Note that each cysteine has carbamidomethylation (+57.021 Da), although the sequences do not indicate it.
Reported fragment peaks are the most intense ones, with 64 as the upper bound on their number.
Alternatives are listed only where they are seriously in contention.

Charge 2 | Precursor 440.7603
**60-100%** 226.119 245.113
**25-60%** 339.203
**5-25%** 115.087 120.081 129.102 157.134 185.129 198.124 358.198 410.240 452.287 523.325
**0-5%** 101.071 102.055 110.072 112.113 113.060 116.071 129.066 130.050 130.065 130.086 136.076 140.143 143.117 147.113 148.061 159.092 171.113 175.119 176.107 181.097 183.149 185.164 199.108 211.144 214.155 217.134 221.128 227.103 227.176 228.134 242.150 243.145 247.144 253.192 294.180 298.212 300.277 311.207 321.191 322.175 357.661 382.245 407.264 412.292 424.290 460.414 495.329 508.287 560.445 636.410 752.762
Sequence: IAIPQLPE
Assignment confidence: 0.95
Modified residues: none | Precursor error: -0.6 ppm | Explained intensity: 50% | Bond coverage: 5 of 7 | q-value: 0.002 | Measured neutral mass: 879.506 Da | Order taken from the database: I1-A2, P4-Q5
Fragment annotation:
m/z 101.071: immonium Q
m/z 102.055: immonium E
m/z 130.050: y1-18
m/z 148.061: y1
m/z 157.134: a2
m/z 185.129: b2
m/z 227.103: y2-18
m/z 245.113: y2
m/z 298.212: b3
m/z 339.203: internal IPQ
m/z 358.198: y3
m/z 410.240: internal AIPQ
m/z 452.287: internal IPQL
m/z 495.329: a5
m/z 523.325: b5
m/z 636.410: b6

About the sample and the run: Source species: Macrostomum lignano. The sample: strain: DV1. Enzyme: trypsin. Tandem mass spectra were obtained on Q Exactive by means of HCD fragmentation.